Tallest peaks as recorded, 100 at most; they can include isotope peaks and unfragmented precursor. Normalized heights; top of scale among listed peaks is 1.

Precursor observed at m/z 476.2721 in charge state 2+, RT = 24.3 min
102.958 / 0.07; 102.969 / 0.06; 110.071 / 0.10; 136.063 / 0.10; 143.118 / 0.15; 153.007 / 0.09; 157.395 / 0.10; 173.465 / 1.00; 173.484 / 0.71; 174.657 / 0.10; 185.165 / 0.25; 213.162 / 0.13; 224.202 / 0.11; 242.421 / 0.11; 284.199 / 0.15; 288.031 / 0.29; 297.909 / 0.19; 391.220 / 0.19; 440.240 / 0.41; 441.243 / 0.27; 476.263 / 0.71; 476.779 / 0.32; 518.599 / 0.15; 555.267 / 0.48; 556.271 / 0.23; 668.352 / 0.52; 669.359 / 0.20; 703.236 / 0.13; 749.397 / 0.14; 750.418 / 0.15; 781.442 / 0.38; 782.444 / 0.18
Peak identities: immonium H at 110.071, a2 at 143.118, b3 at 284.199, y7^2 at 391.220, y4 at 440.240, y5 at 555.267, y5 iso1 at 556.271, y6 at 668.352, y6 iso1 at 669.359, y7 at 781.442, y7 iso1 at 782.444
Peptide call: GLLLDHGAR
Est. probability: 99%
Alternative assignments: none found
Modified residues: none
Matched intensity: 37%
Bonds covered: 4 of 8
Organism: Schizosaccharomyces japonicus
Observed mass: 950.530 Da
Stretches of unproven order: G1-L2, H6-R9

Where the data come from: The biological source of the sample is Schizosaccharomyces japonicus. Experimental condition: material: vegetative cells; genotype: parental strain (untagged); treatment: no bait (parental control); extract: streptavidin enrichment of biotinylated proteins. The digestion used trypsin. The instrument was Orbitrap Fusion, and the fragmentation method was HCD.